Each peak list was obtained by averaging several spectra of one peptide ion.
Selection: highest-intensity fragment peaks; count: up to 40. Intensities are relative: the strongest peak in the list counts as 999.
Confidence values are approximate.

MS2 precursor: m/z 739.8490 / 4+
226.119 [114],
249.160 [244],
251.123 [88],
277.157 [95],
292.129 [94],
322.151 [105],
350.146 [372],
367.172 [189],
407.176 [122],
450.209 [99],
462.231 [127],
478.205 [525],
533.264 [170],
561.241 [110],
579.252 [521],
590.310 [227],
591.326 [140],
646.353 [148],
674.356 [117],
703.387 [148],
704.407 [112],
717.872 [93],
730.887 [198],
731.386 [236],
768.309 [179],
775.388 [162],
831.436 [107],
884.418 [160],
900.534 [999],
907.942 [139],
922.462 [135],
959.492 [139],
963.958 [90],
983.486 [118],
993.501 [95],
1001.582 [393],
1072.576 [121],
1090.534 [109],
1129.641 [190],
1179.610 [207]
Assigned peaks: y14^3 at 533.264, y10^2 at 590.310, y12^2 at 674.356, y13^2 at 717.872, y7 at 884.418, y8 at 983.486, y10 at 1179.610
Shortlist:
* VGDKDTGPN(deam)TGGMGAYSPAPVVTDEVHQR, 0.60

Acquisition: Species sampled: Escherichia coli. Fragmentation = HCD.